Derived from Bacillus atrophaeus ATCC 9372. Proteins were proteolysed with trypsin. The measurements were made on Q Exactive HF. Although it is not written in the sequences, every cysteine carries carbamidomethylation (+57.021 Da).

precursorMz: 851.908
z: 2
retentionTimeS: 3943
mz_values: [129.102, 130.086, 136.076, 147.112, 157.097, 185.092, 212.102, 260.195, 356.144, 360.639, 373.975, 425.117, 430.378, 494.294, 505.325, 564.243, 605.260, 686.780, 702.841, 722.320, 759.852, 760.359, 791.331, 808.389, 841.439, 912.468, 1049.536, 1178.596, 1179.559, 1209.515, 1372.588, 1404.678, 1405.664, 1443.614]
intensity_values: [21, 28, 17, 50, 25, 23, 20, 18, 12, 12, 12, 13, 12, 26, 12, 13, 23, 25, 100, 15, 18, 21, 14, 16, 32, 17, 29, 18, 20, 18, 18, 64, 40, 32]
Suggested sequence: SPNPEEHAAFEYAIK (99%)
Modifications: none | Chemical formula: C77H111N19O25 | Monoisotopic mass: 1701.7999 Da | Matched intensity: 83% | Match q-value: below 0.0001 | Protein match: Phosphoglucomutase (BATR1942_02255, A0ABN3Z9K5) | Organism: Bacillus atrophaeus
What each peak is: 129.102 y1-H2O, 130.086 y1-NH3, 136.076 imm(Y), 147.112 y1, 157.097 a2, 185.092 b2, 212.102 int(PN), 260.195 y2, 356.144 int(PEE), 494.294 y4, 564.243 int(PEEHA), 605.260 b11(2+), 702.841 y12(2+), 722.320 b13(2+), 759.852 y13(2+), 760.359 y13(2+) isotope, 791.331 b7, 808.389 y14(2+), 841.439 y7, 912.468 y8, 1049.536 y9, 1178.596 y10, 1209.515 b11, 1372.588 b12, 1404.678 y12, 1443.614 b13